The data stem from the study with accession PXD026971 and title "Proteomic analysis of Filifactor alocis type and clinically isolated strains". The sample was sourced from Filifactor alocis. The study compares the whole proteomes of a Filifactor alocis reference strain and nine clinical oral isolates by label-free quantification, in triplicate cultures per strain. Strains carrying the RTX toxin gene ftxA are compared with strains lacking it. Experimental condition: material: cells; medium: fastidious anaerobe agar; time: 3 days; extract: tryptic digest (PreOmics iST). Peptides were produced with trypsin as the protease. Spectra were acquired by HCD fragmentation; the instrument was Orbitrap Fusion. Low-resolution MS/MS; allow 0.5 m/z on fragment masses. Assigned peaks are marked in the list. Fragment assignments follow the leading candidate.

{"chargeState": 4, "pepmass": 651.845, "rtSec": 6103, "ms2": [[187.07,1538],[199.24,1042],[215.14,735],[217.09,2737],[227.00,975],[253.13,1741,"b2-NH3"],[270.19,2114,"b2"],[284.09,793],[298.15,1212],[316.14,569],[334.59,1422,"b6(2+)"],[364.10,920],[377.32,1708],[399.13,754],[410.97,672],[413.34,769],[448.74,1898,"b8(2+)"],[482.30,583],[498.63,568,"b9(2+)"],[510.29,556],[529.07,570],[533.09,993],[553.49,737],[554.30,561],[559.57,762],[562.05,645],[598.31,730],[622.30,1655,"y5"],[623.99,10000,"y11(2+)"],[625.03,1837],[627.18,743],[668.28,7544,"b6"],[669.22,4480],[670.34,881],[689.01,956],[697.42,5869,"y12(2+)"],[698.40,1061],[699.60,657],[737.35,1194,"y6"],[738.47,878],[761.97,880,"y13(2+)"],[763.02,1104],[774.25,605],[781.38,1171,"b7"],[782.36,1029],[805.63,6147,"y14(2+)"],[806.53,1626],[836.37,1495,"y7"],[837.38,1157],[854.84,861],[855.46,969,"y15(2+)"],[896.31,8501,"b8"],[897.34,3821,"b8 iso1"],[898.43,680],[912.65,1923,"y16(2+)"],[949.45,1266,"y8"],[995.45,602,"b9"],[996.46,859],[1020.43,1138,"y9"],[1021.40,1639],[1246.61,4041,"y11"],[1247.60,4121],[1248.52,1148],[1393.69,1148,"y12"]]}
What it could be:
1. IRPADDIDVSEFPEAIVDSLFKK (near certain)
PTMs: none
Formula: C118H186N28O38
Theoretical neutral mass: 2603.3483 Da
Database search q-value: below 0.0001
Protein: Iron-only hydrogenase maturation rSAM protein HydG (hydG, D6GSQ0)
Species: Filifactor alocis
Measured neutral mass: 2603.351 Da
Stretches of unproven order: I1-R2, P3-D6, P13-E14, S19-K23